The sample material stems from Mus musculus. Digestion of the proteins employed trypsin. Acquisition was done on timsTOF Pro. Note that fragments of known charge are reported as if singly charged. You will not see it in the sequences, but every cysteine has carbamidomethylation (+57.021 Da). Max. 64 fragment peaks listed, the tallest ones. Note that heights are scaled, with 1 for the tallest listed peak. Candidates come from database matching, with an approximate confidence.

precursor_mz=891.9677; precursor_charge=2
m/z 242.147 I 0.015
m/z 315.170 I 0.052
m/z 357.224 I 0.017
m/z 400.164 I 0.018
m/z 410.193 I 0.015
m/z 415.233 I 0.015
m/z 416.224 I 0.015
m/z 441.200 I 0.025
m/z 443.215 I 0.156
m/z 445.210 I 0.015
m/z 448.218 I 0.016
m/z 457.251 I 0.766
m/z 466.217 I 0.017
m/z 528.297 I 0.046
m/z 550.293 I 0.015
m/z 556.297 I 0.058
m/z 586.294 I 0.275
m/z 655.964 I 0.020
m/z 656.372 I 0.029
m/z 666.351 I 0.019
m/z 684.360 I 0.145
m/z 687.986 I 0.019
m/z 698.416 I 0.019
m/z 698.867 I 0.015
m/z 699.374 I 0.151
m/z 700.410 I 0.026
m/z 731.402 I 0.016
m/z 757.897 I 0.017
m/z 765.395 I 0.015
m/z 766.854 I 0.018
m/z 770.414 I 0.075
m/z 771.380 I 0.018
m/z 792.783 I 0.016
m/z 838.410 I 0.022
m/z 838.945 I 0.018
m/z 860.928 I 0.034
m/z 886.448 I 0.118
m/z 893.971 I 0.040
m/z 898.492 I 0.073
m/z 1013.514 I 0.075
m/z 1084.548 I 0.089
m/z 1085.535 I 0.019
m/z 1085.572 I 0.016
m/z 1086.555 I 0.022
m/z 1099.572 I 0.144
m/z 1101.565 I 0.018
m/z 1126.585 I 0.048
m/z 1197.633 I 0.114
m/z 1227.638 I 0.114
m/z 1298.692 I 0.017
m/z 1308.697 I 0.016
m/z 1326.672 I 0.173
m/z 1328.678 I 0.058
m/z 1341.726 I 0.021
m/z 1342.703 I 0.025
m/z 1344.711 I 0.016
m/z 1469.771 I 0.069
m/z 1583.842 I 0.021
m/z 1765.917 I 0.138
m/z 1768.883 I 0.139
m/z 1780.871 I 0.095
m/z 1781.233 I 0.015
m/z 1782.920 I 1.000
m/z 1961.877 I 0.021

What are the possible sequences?
AELEIQK(+86.04)DALEPGQR
Confidence: 0.90
Other contenders: none in contention

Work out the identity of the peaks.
{"int. IQ": 242.15, "b4": 443.22, "y4": 457.25, "y9++": 550.29, "b5": 556.30, "y5": 586.29, "b6-H2O": 666.35, "b6": 684.36, "y6": 699.37, "y7": 770.41, "b7": 898.49, "b8": 1013.51, "b9": 1084.55, "y9": 1099.57, "b10": 1197.63, "y10": 1227.64, "b11": 1326.67, "y12": 1469.77, "prec": 1782.92}